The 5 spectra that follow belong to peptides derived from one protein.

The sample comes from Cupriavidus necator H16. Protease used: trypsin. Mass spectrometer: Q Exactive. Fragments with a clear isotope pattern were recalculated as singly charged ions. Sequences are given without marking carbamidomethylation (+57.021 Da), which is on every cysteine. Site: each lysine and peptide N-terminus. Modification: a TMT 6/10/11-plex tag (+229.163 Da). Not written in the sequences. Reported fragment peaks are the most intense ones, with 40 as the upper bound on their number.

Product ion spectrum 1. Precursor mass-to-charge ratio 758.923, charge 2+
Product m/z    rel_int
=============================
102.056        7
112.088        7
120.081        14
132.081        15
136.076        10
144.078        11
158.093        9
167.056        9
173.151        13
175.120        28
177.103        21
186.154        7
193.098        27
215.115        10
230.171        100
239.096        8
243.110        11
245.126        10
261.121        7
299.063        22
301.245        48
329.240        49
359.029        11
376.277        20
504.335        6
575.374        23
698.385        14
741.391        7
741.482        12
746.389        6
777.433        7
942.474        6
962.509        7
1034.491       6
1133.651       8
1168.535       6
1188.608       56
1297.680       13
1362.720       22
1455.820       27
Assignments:
y1 376.28
y2 504.34
y3 575.37
y5 777.43
y7 962.51
y9 1188.61
b1 329.24
b7 942.47
a1 301.25
imm E 102.06
cleaved tag 230.17
Candidate peptides: {"VPENASDAQK": 0.99}

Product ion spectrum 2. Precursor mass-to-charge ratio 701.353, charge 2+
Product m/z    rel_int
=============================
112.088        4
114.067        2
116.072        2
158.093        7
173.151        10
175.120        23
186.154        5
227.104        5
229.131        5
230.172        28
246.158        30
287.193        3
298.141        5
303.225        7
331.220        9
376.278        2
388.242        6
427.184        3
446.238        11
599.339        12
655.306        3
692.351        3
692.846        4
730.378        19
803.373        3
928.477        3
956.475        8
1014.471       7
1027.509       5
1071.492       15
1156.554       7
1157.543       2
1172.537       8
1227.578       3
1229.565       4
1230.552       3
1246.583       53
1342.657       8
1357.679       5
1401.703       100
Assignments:
y1 175.12
y2 246.16
y4 446.24
y7 803.37
y9 1014.47
y10 1071.49
b1 331.22
b2 388.24
b4 599.34
b5 730.38
b7 956.48
b8 1027.51
b9 1156.55
y1-NH3 158.09
y2-NH3 229.13
y6-NH3 655.31
a1 303.23
a7 928.48
precursor-H2O^2 692.35
precursor-NH3^2 692.85
precursor 1401.70
internal-PE 227.10
internal-PEA 298.14
internal-PEAE 427.18
imm R-NH3 112.09
cleaved tag 230.17
Candidate peptides: {"TGPNMPEAEAR": 0.99}

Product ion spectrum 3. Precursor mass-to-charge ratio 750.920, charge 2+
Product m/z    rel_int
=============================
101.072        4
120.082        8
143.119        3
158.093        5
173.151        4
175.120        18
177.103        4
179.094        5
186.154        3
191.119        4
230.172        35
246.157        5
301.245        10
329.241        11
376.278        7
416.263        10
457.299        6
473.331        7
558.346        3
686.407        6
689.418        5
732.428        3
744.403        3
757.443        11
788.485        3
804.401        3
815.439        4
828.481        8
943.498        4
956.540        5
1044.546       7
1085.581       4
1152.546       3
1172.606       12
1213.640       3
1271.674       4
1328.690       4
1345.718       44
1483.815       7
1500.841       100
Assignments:
y1 175.12
y4 416.26
y7 744.40
y8 815.44
y9 943.50
y10 1044.55
y11 1172.61
b1 329.24
b2 457.30
b3 558.35
b4 686.41
b5 757.44
b6 828.48
b7 956.54
b8 1085.58
b10 1213.64
y1-NH3 158.09
a1 301.25
precursor 1500.84
imm Q 101.07
cleaved tag 230.17
Candidate peptides: {"VQTQAAQEAGIR": 0.99}

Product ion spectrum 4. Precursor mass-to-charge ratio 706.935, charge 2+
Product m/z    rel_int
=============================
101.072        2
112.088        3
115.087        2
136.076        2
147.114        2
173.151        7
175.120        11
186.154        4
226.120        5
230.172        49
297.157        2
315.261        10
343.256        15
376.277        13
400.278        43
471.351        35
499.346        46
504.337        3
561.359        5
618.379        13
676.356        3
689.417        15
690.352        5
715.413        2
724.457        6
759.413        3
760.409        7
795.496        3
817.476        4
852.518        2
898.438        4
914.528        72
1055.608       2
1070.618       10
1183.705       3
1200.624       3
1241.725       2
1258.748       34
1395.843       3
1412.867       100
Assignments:
y1 376.28
y2 504.34
y3 561.36
y4 618.38
y5 689.42
y6 817.48
y7 914.53
y9 1070.62
b1 343.26
b2 400.28
b3 499.35
b5 724.46
b6 795.50
b7 852.52
a1 315.26
a3 471.35
precursor 1412.87
internal-PQ 226.12
internal-PQA 297.16
imm Q 101.07
cleaved tag 230.17
Candidate peptides: {"LGVPQAGGQK": 0.99}

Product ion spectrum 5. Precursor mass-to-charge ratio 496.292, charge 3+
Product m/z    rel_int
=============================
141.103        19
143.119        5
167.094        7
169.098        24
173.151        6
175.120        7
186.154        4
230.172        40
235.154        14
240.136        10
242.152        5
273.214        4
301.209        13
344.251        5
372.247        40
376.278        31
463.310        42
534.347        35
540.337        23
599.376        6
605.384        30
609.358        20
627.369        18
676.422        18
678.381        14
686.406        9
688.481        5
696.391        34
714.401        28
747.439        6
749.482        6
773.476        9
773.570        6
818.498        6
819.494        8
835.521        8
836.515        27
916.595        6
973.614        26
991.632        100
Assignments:
y1 376.28
y2 463.31
y3 534.35
y4 605.38
y5 676.42
y6 773.48
b1 301.21
b2 372.25
b4 540.34
b5 627.37
b6 714.40
b5-H2O 609.36
b6-H2O 696.39
a1 273.21
a2 344.25
a5 599.38
a6 686.41
internal-AP-CO 141.10
internal-AP 169.10
internal-APA 240.14
cleaved tag 230.17
Candidate peptides: {"AAPASSPAAASK": 0.99}

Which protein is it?
Chaperone SurA (surA, Q0KEA9).

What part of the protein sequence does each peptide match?
LGVPQAGGQK (65-74), VQTQAAQEAGIR (133-144), VPENASDAQK (239-248), AAPASSPAAASK (332-343), TGPNMPEAEAR (356-366).

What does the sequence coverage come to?
Covered residues: 55/491 (11%).